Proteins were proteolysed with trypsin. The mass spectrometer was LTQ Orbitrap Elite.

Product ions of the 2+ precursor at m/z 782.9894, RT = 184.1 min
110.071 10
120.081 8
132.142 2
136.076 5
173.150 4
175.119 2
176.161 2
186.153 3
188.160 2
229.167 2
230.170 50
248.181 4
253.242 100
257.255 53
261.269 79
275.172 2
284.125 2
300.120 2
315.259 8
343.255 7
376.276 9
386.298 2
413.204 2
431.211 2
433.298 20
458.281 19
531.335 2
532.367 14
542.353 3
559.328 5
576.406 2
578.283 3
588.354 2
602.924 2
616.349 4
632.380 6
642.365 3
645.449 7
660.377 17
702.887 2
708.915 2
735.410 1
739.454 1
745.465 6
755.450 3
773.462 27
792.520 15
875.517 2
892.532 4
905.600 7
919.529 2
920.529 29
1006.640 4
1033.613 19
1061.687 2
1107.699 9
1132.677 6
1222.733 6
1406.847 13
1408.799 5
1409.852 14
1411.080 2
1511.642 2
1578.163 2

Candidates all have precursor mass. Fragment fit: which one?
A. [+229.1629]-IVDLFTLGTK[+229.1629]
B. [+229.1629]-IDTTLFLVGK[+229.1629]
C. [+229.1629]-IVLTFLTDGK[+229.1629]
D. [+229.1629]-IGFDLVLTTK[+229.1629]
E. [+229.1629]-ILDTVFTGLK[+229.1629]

Answer: B, [+229.1629]-IDTTLFLVGK[+229.1629]. Matched fragment ions of the b and y series: 3 for A, 16 for B, 5 for C, 3 for D and 3 for E.

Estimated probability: 99%
Fragment matches:
120.081 → F immonium
230.170 → whole tag
315.259 → a1
343.255 → b1
376.276 → y1
431.211 → int DTTL
433.298 → y2
458.281 → b2
531.335 → a3
532.367 → y3
559.328 → b3
632.380 → a4
642.365 → b4-H2O
645.449 → y4
660.377 → b4
745.465 → a5
755.450 → b5-H2O
773.462 → b5
792.520 → y5
892.532 → a6
905.600 → y6
920.529 → b6
1033.613 → b7
1107.699 → y8
1132.677 → b8
1222.733 → y9